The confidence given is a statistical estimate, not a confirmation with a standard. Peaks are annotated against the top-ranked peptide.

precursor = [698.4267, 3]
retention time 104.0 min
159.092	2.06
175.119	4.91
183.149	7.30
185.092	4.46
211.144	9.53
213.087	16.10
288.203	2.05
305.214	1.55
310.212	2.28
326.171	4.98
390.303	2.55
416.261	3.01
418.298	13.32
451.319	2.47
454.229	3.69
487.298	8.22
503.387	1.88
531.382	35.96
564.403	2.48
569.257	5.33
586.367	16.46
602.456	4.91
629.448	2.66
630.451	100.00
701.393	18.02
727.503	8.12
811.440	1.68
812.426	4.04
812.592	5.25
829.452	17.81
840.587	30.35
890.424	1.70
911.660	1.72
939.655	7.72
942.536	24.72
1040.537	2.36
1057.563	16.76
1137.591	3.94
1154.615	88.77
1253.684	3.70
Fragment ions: 175.119 y1, 183.149 internal PL-CO, 185.092 internal PD-CO, 211.144 internal PL, 213.087 internal PD, 288.203 y2, 305.214 intact tag, 310.212 internal LVP, 326.171 internal PDL, 390.303 a1, 416.261 y3, 418.298 b1, 454.229 internal PDLQ, 487.298 y4, 503.387 a2, 531.382 b2, 569.257 internal PDLQD, 586.367 y5, 602.456 a3, 630.451 b3, 701.393 y6, 727.503 b4, 811.440 y7-H2O, 812.426 y7-NH3, 812.592 a5, 829.452 y7, 840.587 b5, 911.660 a6, 939.655 b6, 942.536 y8, 1040.537 y9-NH3, 1057.563 y9, 1137.591 y10-NH3, 1154.615 y10, 1253.684 y11
Sequence: [TMTpro]-LLVPLVPDLQDVAQLR, 99%
Mods: a TMTpro tag on the N-terminus
Calculated monoisotopic mass: 2092.2581 Da
Intensity explained: 98%
Cleavages seen: 15 of 15
Source protein: Extended synaptotagmin-1 (Esyt1, Q9Z1X1)
Protein positions: 300-315
Taxon: Rattus norvegicus
Order taken from the database: none

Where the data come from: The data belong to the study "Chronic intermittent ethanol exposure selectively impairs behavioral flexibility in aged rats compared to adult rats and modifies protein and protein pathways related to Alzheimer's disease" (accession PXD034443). Material from Rattus norvegicus was analysed. Digestion protease: trypsin. Note that the instrument was Q Exactive HF.